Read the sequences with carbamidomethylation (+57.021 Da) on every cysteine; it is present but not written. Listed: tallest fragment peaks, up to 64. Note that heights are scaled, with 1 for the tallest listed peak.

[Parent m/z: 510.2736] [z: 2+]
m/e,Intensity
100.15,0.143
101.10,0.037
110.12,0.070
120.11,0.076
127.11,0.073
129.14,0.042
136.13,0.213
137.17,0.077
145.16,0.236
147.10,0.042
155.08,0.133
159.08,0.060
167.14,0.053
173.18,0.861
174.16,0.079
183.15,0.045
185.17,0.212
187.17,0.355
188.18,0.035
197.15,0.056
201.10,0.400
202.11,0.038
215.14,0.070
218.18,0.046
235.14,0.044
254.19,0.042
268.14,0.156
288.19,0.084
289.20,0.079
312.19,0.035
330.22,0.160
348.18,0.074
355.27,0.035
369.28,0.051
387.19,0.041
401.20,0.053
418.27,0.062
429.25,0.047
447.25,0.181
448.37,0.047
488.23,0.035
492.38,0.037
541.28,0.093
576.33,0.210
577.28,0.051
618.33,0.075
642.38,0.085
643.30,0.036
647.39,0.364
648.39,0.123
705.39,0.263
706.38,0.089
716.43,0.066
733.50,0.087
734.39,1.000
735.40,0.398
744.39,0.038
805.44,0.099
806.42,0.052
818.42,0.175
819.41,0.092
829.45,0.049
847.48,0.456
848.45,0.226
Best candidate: ATLSAEVYR(+10) - 99%
PTMs: a heavy SILAC label on R9
Calculated monoisotopic mass: 1018.5323 Da
Explained intensity: 61%
Bond coverage: 7 of 8
Neutral mass: 1018.533 Da
Matched peaks: 136.13 -> imm. Y; 145.16 -> a2; 155.08 -> b2-H2O; 167.14 -> y1-H2O; 173.18 -> b2; 185.17 -> y1; 268.14 -> b3-H2O; 330.22 -> y2-H2O; 348.18 -> y2; 355.27 -> b4-H2O; 429.25 -> y3-H2O; 447.25 -> y3; 448.37 -> y3 13C; 576.33 -> y4; 577.28 -> y4 13C; 647.39 -> y5; 648.39 -> y5 13C; 716.43 -> y6-H2O; 734.39 -> y6; 735.40 -> y6 13C; 829.45 -> y7-H2O; 847.48 -> y7; 848.45 -> y7 13C

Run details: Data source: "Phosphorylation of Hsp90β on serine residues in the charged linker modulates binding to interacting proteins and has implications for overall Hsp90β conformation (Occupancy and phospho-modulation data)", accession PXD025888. The sample under study is from Homo sapiens. The experiment used Orbitrap Fusion as its mass spectrometer. Fragment tolerance: 0.5 m/z.